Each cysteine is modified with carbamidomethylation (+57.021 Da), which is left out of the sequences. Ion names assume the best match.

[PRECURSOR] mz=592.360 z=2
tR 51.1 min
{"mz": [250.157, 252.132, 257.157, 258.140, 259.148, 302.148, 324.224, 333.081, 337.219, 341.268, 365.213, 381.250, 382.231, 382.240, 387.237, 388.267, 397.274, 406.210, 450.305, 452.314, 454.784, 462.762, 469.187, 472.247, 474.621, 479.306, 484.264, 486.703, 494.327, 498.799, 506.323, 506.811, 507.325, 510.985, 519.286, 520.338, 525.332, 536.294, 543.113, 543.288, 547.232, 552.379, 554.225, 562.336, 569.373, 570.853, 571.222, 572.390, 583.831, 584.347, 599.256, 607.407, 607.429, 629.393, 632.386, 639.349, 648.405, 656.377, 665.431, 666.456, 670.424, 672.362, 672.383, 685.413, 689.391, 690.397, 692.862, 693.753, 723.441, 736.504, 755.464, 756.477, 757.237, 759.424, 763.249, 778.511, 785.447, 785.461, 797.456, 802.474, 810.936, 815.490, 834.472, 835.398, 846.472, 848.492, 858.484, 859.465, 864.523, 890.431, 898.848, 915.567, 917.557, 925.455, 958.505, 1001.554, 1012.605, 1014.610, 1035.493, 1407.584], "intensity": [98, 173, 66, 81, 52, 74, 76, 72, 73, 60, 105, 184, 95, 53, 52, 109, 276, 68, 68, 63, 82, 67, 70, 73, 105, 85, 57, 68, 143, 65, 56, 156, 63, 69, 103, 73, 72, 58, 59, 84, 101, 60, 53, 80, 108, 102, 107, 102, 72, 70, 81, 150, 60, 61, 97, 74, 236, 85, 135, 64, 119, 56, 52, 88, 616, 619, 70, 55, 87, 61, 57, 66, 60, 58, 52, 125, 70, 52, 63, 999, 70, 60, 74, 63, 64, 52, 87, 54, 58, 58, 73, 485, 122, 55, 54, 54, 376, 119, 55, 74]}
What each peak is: 406.21 = y3 +MQK, 519.29 = y4 +L, 632.39 = y5 +I, 689.39 = y6 +G, 802.47 = y7 +I, 915.57 = y8 +I, 1012.61 = y9 +P, 506.81 = y9^2, 382.24 = b3 +K[Carbamyl]PI, 665.43 = b6 +IGI, 778.51 = b7 +L, 257.16 = y2-H2O, 258.14 = y2-NH3, 672.38 = y6-NH3, 785.46 = y7-NH3, 252.13 = b2-NH3, 365.21 = b3-NH3, 648.41 = b6-NH3, 381.25 = b7-NH3^2, 324.22 = int. PII, 397.27 = int. IIGI, 494.33 = int. PIIGI
What it could be:
- K[Carbamyl]PIIGILMQK (prob. 0.70)
- [Carbamyl]-KPIIGILMQK (prob. 0.20)
The fragments leave the site open.
Neutral mass: 1182.705 Da

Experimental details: Experimental condition: organism: Macaca fascicularis; material: sperm. Protein cleavage by trypsin. Note that the instrument was timsTOF Pro.